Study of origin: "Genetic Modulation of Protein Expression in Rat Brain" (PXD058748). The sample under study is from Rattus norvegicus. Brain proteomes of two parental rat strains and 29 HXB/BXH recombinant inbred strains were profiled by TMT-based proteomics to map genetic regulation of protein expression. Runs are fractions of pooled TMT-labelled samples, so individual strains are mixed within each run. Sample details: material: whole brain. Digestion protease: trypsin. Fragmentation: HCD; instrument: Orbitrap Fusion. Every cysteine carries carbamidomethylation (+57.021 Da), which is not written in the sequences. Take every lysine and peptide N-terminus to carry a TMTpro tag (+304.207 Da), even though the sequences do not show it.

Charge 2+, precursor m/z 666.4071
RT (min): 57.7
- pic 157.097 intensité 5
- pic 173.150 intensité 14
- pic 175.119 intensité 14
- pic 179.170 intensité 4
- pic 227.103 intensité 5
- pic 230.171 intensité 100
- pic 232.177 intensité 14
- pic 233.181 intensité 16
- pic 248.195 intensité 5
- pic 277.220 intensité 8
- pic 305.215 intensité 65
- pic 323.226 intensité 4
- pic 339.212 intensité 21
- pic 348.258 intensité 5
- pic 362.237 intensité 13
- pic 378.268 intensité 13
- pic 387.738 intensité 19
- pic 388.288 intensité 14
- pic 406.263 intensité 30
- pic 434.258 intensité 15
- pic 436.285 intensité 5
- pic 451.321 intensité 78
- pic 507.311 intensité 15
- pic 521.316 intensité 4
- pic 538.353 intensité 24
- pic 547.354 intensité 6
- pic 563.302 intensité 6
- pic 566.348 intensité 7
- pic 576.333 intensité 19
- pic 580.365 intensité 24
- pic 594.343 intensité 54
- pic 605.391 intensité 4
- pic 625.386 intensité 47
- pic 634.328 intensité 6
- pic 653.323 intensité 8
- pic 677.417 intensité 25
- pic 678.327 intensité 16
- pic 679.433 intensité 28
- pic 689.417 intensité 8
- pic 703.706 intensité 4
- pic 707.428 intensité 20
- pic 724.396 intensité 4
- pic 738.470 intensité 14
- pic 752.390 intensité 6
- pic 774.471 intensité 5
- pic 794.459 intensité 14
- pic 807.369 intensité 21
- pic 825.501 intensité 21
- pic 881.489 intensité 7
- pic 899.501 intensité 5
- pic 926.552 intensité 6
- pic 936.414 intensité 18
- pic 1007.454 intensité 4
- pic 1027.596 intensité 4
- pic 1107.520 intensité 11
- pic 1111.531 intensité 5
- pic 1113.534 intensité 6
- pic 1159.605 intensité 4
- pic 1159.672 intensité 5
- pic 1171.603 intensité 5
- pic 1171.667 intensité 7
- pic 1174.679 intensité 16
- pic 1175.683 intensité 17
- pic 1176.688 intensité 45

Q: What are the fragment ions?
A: y1 (451.32) | y2 (538.35) | y3 (625.39) | y4 (738.47) | y5 (825.50) | y6 (926.55) | b1 (406.26) | b2 (507.31) | b3 (594.34) | b4 (707.43) | b5 (794.46) | b6 (881.49) | b3-H2O (576.33) | b4-H2O (689.42) | a1 (378.27) | a3 (566.35) | a4 (679.43) | tag ion (305.22)

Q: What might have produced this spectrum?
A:
1) TTSLSSK (probable, 95%)
Another precursor seems to contribute: EEDEEAESPPEK, charge 3, m/z 666.33; its peaks: b2 (563.30) | y2 (580.37) | y3 (677.42) | b3 (678.33) | y4 (774.47) | b4 (807.37) | b5 (936.41) | b6 (1007.45)